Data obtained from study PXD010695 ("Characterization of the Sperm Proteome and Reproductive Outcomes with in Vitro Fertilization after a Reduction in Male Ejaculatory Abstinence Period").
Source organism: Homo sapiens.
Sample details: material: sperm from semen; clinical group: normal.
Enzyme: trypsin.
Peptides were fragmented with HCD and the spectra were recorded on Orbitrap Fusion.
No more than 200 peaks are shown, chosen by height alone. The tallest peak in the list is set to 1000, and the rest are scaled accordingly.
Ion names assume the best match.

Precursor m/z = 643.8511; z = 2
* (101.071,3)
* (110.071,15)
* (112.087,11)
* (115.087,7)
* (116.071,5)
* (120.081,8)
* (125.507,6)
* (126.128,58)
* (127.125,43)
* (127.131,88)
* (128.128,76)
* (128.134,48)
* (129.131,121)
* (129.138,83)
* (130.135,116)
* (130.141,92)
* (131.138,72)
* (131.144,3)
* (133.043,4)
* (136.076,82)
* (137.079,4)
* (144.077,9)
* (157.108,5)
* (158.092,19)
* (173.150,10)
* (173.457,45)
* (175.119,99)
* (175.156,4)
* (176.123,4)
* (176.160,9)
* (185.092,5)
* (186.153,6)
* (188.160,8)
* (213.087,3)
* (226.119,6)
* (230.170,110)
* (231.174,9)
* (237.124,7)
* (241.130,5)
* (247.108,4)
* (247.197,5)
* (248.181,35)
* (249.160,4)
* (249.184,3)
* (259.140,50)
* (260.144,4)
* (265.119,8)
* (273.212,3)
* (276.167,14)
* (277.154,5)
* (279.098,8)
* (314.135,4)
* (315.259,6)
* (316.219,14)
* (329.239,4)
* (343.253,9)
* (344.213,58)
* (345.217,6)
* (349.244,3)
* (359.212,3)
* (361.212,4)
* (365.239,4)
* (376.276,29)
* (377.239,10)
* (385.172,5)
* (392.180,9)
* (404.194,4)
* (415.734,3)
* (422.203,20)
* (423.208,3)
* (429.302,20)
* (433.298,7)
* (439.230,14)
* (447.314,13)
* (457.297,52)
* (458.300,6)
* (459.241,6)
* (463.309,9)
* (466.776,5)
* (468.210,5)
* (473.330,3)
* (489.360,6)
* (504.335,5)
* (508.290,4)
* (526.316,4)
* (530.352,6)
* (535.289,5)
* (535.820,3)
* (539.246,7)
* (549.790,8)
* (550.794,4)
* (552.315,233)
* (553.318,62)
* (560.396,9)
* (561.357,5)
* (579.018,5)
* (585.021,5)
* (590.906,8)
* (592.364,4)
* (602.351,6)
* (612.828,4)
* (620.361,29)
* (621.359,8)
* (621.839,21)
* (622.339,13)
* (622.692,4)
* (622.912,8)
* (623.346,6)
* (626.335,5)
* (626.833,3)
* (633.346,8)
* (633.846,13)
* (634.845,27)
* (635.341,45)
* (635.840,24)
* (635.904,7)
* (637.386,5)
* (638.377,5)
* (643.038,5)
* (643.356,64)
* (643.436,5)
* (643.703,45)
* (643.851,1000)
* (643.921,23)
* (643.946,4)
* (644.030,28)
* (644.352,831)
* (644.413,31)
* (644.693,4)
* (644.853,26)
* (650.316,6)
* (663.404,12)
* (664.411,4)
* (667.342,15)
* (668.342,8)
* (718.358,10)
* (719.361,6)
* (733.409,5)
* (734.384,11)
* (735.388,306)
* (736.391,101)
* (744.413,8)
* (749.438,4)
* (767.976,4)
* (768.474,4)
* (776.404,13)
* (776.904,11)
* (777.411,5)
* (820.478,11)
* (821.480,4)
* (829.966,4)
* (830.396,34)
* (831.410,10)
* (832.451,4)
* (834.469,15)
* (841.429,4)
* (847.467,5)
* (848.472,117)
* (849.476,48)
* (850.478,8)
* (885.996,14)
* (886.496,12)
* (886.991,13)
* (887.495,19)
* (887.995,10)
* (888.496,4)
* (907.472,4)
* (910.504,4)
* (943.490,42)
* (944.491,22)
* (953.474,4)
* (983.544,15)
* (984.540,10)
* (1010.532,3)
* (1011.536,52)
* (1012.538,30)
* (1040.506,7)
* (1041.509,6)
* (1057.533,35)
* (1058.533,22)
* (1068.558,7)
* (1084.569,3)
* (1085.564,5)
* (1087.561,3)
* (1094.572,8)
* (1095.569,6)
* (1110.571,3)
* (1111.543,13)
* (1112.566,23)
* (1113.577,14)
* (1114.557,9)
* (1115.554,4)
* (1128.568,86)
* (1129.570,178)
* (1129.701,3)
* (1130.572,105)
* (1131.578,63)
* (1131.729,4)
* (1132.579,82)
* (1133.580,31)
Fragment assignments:
175.119,y1
276.167,y2
439.230,y3
552.315,y4
667.342,y5
943.490,y7
344.213,b1
457.297,b2
620.361,b3
735.388,b4
848.472,b5
1011.536,b6
157.108,y1-H2O
158.092,y1-NH3
259.140,y2-NH3
422.203,y3-NH3
535.289,y4-NH3
650.316,y5-NH3
602.351,b3-H2O
718.358,b4-NH3
1094.572,b7-H2O
316.219,a1
429.302,a2
592.364,a3
820.478,a5
983.544,a6
634.845,parent-H2O(2+)
635.341,parent-NH3(2+)
643.851,parent(2+)
237.124,int(YT-CO)
247.108,int(YT-H2O)
249.160,int(LY-CO)
265.119,int(YT)
277.154,int(LY)
279.098,int(YD)
392.180,int(LYD)
112.087,imm(R-NH3)
136.076,imm(Y)
230.170,whole tag
126.128,reporter ion
127.125,reporter ion
127.131,reporter ion
128.128,reporter ion
128.134,reporter ion
129.131,reporter ion
129.138,reporter ion
130.135,reporter ion
130.141,reporter ion
131.138,reporter ion
131.144,reporter ion
137.079,imm(Y)+i
176.123,y1+i
231.174,whole tag+i
260.144,y2-NH3+i
345.217,b1+i
423.208,y3-NH3+i
458.300,b2+i
553.318,y4+i
621.359,b3+i
635.840,parent-NH3(2+)+i
668.342,y5+i
719.361,b4-NH3+i
736.391,b4+i
821.480,a5+i
849.476,b5+i
850.478,b5+2i
944.491,y7+i
984.540,a6+i
1012.538,b6+i
1095.569,b7-H2O+i
What it could be:
1) [TMT6plex]-NLYDLYTR [near certain, 99%]
Mods: a TMT 6/10/11-plex tag on the N-terminus; Molecular formula: C56[13C]4H92N13[15N]O17; Precursor mass error: +0.5 ppm; Bond coverage: 7 of 7; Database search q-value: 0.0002; Protein's organism: Homo sapiens; Neutral mass: 1285.688 Da